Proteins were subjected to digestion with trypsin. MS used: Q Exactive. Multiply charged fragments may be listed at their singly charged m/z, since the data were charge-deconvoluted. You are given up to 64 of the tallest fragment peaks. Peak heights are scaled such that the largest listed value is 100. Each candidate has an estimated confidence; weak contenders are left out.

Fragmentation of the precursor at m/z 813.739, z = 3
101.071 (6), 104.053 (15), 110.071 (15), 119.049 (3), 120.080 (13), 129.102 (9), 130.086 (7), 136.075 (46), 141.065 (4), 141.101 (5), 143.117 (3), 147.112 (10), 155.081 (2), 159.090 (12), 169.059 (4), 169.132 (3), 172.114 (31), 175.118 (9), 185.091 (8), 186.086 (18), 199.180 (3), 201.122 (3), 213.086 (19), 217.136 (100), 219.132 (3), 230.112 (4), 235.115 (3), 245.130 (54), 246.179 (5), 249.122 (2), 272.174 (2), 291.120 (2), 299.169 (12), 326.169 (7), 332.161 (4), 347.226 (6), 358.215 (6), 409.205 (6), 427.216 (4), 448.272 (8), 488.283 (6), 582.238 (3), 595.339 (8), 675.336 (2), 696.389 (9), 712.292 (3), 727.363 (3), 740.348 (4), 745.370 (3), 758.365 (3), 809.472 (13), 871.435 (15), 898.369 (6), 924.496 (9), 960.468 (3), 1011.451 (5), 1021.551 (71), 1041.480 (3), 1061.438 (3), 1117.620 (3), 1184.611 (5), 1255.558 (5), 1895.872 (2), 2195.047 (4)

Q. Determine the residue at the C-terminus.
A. The residue is lysine (K).

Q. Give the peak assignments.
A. 147.112 is y1+, 246.179 is y2+, 347.226 is y3+, 448.272 is y4+, 595.339 is y5+, 696.389 is y6+, 809.472 is y7+, 924.496 is y8+, 1021.551 is y9+, 1184.611 is y10+, 1041.480 is y18++, 2195.047 is y19+, 245.130 is b2+, 358.215 is b3+, 129.102 is y1-H2O+, 130.086 is y1-NH3+, 217.136 is a2+, 185.091 is internal PD-CO, 201.122 is internal TV, 213.086 is internal PD, 230.112 is internal TQ, 249.122 is internal TF, 326.169 is internal PDL, 427.216 is internal PDLT, 101.071 is imm Q, 104.053 is imm M, 110.071 is imm H, 120.080 is imm F, 136.075 is imm Y, 159.090 is imm W

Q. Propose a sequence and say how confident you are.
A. MIIWGNHSSTQYPDLTFTTVK
Estimated probability: 0.99

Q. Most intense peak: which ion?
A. m/z 217.136 is labelled a2+, which refers to the first 2 residues (MI), charge 1+, minus CO.

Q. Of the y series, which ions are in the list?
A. y1, y2, y3, y4, y5, y6, y7, y8, y9, y10, y18 and y19.

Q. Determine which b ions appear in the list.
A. b2 and b3.